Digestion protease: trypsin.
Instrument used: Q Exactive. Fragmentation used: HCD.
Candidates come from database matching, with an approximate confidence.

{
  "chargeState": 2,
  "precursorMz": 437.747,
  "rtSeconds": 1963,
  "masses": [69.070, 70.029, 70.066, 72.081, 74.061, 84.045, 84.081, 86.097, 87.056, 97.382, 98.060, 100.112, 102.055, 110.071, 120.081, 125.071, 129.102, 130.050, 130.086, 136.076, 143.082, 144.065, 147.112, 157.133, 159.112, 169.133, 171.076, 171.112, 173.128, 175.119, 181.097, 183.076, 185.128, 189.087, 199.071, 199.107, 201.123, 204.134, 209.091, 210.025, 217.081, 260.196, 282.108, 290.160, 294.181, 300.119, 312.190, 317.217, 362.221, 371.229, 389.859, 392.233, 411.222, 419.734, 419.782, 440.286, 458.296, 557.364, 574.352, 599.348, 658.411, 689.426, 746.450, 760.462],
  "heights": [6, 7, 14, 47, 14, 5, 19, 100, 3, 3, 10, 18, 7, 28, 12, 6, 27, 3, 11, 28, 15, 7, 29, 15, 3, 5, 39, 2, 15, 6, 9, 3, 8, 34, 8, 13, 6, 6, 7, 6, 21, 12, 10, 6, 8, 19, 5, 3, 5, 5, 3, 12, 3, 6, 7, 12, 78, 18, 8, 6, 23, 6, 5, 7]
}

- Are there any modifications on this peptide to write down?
  No modifications to list.

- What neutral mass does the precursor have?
  Mass (neutral) 873.479 Da, computed as (m/z − 1.00728) × 2.

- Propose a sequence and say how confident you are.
  TSEPSIIK
Conf.: 95%
Next best: -

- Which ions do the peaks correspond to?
  imm(L/I) 86.097 | b2-H2O 171.076 | b2 189.087 | y1 147.112 | y1-H2O 129.102 | b3-H2O 300.119 | imm(K-NH3) 84.081 | y5 557.364 | a1 74.061 | imm(P) 70.066 | y2 260.196 | y1-NH3 130.086 | imm(E) 102.055 | imm(E-H2O) 84.045

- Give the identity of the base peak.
  At m/z 86.097 the ion is imm(L/I), which denotes the immonium ion of leucine or isoleucine.

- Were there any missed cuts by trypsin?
  No site was missed.